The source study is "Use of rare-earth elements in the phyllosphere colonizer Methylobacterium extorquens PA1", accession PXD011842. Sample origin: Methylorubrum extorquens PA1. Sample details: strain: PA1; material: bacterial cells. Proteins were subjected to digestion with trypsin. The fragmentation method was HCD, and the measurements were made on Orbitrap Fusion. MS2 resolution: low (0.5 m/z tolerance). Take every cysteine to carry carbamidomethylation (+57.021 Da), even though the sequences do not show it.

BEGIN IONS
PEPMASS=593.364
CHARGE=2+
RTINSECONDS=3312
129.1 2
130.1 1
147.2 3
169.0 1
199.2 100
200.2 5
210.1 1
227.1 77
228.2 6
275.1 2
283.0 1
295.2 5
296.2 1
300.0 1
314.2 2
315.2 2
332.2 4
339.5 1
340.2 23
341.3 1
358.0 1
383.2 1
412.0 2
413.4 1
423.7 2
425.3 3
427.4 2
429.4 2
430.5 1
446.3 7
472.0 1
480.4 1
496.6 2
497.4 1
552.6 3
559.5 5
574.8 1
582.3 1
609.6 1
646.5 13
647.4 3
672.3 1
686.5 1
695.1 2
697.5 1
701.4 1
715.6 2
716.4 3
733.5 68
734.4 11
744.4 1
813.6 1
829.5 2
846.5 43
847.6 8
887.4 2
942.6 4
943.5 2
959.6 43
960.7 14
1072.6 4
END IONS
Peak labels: y1 = 147.2; y3 = 332.2; y4 = 446.3; y5 = 559.5; y6 = 646.5; y7 = 733.5; y8 = 846.5; y9 = 959.6; y10 = 1072.6; b2 = 227.1; b3 = 340.2; y3-H2O = 314.2; y4-NH3 = 429.4; y7-NH3 = 716.4; y8-NH3 = 829.5; y9-NH3 = 942.6; a2 = 199.2; a4 = 425.3; y6 13C = 647.4; y7 13C = 734.4; y8 13C = 847.6; y9-NH3 13C = 943.5; y9 13C = 960.7
Suggested sequence: IIIISSINGQK, probability 99%
Modified residues: none
Formula: C53H96N14O16
Calculated monoisotopic mass: 1184.7129 Da
Share of listed intensity explained: 87%
Order taken from the database: G9-Q10